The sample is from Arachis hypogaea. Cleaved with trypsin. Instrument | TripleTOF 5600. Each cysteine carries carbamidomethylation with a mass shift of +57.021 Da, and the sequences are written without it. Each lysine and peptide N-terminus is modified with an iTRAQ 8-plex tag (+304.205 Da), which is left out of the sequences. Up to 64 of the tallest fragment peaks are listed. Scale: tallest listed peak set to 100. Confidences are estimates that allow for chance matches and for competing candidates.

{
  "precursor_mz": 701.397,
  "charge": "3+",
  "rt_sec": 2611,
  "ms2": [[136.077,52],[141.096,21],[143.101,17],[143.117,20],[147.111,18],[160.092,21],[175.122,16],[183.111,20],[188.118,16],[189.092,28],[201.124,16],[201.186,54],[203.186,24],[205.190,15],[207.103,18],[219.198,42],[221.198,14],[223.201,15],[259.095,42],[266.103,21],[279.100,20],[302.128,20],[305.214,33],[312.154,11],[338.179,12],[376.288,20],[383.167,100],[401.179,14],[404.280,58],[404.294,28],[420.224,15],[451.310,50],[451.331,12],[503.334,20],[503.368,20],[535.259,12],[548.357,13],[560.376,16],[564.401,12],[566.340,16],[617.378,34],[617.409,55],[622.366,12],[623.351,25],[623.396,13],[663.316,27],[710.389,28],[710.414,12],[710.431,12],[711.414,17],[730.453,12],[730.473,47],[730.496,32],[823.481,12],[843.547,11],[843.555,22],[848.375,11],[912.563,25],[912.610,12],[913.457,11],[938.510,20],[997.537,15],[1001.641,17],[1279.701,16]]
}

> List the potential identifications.
* VVGGLLSAYDLSGDK 99%

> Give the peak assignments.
[(451.310, "y1"), (566.340, "y2"), (710.389, "y4"), (823.481, "y5"), (938.510, "y6"), (404.280, "b1"), (560.376, "b3"), (617.378, "b4"), (730.473, "b5"), (843.555, "b6"), (1001.641, "b8"), (1279.701, "b10"), (912.563, "b7-H2O"), (376.288, "a1"), (136.077, "Imm-Y"), (305.214, "whole tag")]

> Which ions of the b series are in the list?
b1, b3, b4, b5, b6, b8 and b10.

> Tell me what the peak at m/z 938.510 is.
m/z 938.510: y6, the last 6 residues (DLSGDK), charge 1+.

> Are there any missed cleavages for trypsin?
No, none.